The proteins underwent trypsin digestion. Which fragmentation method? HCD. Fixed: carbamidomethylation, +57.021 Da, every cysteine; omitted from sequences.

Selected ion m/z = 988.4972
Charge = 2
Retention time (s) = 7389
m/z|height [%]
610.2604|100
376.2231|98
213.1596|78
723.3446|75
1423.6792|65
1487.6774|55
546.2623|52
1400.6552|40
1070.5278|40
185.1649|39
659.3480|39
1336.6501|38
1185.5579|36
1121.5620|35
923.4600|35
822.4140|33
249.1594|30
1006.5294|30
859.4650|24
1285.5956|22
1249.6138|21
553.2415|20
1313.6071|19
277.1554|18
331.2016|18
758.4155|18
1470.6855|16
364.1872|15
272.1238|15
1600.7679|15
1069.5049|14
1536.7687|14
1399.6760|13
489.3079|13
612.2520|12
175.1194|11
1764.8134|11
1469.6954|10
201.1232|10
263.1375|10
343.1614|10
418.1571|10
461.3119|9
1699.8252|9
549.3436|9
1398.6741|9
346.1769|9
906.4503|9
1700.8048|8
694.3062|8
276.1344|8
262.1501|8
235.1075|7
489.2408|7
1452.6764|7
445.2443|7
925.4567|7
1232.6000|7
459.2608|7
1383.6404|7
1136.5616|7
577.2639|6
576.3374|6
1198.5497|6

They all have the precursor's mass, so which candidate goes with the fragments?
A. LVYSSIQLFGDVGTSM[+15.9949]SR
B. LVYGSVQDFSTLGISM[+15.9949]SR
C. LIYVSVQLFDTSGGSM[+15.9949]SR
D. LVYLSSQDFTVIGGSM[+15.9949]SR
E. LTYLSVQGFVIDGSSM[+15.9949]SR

Answer: D
Matched b and y ion counts: 7 for A, 5 for B, 8 for C, 18 for D and 3 for E.

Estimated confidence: 99%
Identified fragments:
610.2604	y6
376.2231	b3
213.1596	b2
723.3446	y7
1423.6792	y14-CH4SO
1487.6774	y14
546.2623	y6-CH4SO
1400.6552	y13
1070.5278	y10
185.1649	a2
659.3480	y7-CH4SO
1336.6501	y13-CH4SO
1185.5579	y11
1121.5620	y11-CH4SO
923.4600	y9
822.4140	y8
249.1594	int. YL-CO
1006.5294	y10-CH4SO
859.4650	y9-CH4SO
1249.6138	y12-CH4SO
553.2415	y5
1313.6071	y12
277.1554	int. YL
758.4155	y8-CH4SO
364.1872	int. YLS
1600.7679	y15
1536.7687	y15-CH4SO
489.3079	b4
175.1194	y1
201.1232	int. LS
263.1375	int. VY
418.1571	int. SSQD
461.3119	a4
1699.8252	y16-CH4SO
346.1769	int. YLS-H2O
906.4503	b8
262.1501	y2
489.2408	y5-CH4SO
1136.5616	b10-H2O
576.3374	b5